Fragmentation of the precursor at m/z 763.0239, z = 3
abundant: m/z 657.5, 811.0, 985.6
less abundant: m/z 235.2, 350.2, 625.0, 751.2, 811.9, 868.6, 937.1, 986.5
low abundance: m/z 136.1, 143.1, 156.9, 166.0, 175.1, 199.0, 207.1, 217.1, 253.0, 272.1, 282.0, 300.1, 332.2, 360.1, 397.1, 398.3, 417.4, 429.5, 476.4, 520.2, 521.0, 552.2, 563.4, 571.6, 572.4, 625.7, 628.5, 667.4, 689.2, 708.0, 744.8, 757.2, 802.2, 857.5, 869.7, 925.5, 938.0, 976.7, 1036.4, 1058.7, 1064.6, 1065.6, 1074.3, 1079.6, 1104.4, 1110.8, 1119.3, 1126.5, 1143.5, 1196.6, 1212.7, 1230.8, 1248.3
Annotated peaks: 175.1 = y1 +R, 166.0 = y2^2 +R, 689.2 = y11^2, 811.0 = y13^2 +PF, 868.6 = y14^2 +D, 937.1 = y15^2 +H, 985.6 = y16^2 +P, 657.5 = y16^3, 217.1 = b2 +[Acetyl]-SS, 667.4 = b6, 625.0 = b11^2, 925.5 = y7-NH3, 199.0 = b2-H2O, 300.1 = b3-H2O, 757.2 = precursor-H2O^3, 136.1 = immonium Y
Rank 1: [Acetyl]-SSTPHDPFYSSPFGPFYRR, probability 0.99
PTMs: acetylation on the N-terminus
Calculated mass: 2286.0494 Da
Precursor error: +0.2 ppm
Bonds covered: 9 of 18
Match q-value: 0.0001
Organism: Mus musculus
Stretches of unproven order: S1-S2, P7-F8, Y9-S11, P12-Y17

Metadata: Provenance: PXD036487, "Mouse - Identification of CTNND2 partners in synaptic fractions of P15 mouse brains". The sample was taken from Mus musculus. Sample details: strain: Swiss; material: brain synaptic membrane fraction; time: postnatal day 15. Cleavage enzyme: trypsin. Fragmentation was carried out by HCD, with Orbitrap Fusion as the instrument. Low-resolution MS/MS; allow 0.5 m/z on fragment masses.